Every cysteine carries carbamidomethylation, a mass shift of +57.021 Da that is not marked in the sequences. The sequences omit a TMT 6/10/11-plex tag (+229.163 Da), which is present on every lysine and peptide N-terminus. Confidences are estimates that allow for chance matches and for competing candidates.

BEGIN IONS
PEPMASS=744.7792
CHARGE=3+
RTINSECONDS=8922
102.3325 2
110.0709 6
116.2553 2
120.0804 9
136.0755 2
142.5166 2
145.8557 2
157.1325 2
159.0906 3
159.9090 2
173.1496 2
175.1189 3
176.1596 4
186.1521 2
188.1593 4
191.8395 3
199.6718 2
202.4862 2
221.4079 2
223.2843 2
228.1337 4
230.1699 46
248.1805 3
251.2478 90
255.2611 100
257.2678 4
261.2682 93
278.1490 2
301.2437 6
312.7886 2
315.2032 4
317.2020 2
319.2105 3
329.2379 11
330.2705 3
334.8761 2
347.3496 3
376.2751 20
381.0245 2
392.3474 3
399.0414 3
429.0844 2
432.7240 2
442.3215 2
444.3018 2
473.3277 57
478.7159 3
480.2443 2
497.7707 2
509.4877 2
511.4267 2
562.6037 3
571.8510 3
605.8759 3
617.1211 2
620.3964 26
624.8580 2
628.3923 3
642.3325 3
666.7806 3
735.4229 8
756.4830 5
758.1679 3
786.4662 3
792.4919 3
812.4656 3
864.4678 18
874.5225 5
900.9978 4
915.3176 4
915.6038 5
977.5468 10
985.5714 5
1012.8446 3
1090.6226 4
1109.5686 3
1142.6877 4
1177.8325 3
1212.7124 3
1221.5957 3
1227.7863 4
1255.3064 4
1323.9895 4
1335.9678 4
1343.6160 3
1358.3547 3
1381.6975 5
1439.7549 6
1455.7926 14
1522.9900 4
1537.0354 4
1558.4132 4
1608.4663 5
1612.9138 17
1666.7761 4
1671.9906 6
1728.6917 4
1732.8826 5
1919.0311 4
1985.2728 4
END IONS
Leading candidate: VLKDNNLIEDFPK
Assignment confidence: confident
Other possibilities: none in contention
PTMs: only the fixed ones; Theoretical neutral mass: 2231.3134 Da; Precursor error: +1.1 ppm; Matched intensity: 31%; Backbone bonds with an ion: 9 of 12; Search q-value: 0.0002; Protein match: Uncharacterized protein (MGAL_10B024051, A0A8B6H8Q8); Taxon: Mytilus galloprovincialis; Observed mass: 2231.316 Da; Order taken from the database: K3-N6
Peak labels: 120.08 is immonium F | 230.17 is intact tag | 301.24 is a1 | 329.24 is b1 | 376.28 is y1 | 442.32 is b2 | 473.33 is y2 | 571.85 is b6(2+) | 620.40 is y3 | 628.39 is b7(2+) | 735.42 is y4 | 864.47 is y5 | 977.55 is y6 | 1090.62 is y7 | 1142.69 is b6 | 1612.91 is b10

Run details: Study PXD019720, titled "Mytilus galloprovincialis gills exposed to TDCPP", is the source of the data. The biological source of the sample is Mytilus galloprovincialis. The protease used was trypsin. Instrument used: LTQ Orbitrap Elite.